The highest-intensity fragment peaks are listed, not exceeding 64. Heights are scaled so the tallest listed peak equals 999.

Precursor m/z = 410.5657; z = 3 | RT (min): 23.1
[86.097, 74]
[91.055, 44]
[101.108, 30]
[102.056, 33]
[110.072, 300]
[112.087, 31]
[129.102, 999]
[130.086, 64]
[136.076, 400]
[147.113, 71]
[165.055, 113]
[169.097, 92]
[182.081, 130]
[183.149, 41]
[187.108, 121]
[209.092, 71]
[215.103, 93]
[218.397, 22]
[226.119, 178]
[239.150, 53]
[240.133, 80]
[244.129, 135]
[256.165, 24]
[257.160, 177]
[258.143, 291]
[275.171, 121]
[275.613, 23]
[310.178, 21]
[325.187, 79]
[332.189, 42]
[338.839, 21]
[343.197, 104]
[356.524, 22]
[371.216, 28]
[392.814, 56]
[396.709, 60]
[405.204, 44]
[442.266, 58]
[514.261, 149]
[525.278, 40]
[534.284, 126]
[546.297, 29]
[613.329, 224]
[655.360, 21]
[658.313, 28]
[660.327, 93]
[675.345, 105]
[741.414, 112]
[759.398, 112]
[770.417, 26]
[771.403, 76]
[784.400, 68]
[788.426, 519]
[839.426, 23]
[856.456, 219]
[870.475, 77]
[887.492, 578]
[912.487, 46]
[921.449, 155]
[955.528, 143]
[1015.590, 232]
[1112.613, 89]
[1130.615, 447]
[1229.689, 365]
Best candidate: VDKVLERDQK [99%]
Mods: none
Chemical formula: C52H92N16O18
Bonds covered: 8 of 9
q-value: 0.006
Neutral mass: 1228.675 Da
Residues whose order the peaks leave open: R7-D8
Assigned peaks:
* 86.097 = imm. L/I
* 101.108 = imm. K
* 102.056 = imm. E
* 112.087 = imm. R-NH3
* 129.102 = y1-H2O+
* 130.086 = y1-NH3+
* 147.113 = y1+
* 187.108 = a2+
* 215.103 = b2+
* 244.129 = int(DK)
* 257.160 = y2-H2O+
* 258.143 = y2-NH3+
* 275.171 = y2+
* 325.187 = b3-H2O+
* 343.197 = b3+
* 442.266 = b4+
* 514.261 = int(LERD)
* 546.297 = y4+
* 658.313 = y5-NH3+
* 675.345 = y5+
* 770.417 = y6-H2O+
* 771.403 = y6-NH3+
* 788.426 = y6+
* 870.475 = y7-NH3+
* 887.492 = y7+
* 955.528 = b8+
* 1015.590 = y8+
* 1112.613 = y9-H2O+
* 1130.615 = y9+
* 1229.689 = p+

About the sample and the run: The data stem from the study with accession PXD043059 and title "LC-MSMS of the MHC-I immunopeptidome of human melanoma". Organism(s): Homo sapiens. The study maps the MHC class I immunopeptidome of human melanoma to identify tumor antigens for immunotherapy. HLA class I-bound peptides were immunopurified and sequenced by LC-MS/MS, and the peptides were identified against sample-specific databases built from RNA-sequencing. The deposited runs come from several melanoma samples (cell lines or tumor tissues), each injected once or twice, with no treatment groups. Experimental condition: extract: MHC class I immunoprecipitated peptides. Data were acquired on peptides that had not been treated with a protease. Analysis was carried out on orbitrap.